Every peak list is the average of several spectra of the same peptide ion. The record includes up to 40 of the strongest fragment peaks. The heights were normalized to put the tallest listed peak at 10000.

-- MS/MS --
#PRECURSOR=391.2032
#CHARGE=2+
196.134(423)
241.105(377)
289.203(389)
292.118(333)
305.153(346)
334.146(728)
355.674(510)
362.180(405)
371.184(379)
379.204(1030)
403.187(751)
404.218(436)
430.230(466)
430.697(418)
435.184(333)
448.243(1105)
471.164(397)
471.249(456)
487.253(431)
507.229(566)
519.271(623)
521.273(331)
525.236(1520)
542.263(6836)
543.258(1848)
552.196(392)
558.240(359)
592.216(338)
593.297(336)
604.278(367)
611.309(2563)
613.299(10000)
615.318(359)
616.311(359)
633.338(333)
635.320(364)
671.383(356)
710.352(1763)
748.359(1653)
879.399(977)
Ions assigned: y3 +GFR 379.20; y4 +Y 542.26; y5 +A 613.30; y6 +P 710.35; y6(2+) 355.67; b4 403.19; y2-17 305.15; y3-17 362.18; y4-17 525.24; y4+i 543.26
Call: APAYGFR, probability 0.98
Modified residues: none
Molecular formula: C37H52N10O9
Theoretical neutral mass: 780.3919 Da
Share of listed intensity explained: 60%

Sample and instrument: Material from Zea mays was analysed. MS2 fragmentation method: CID.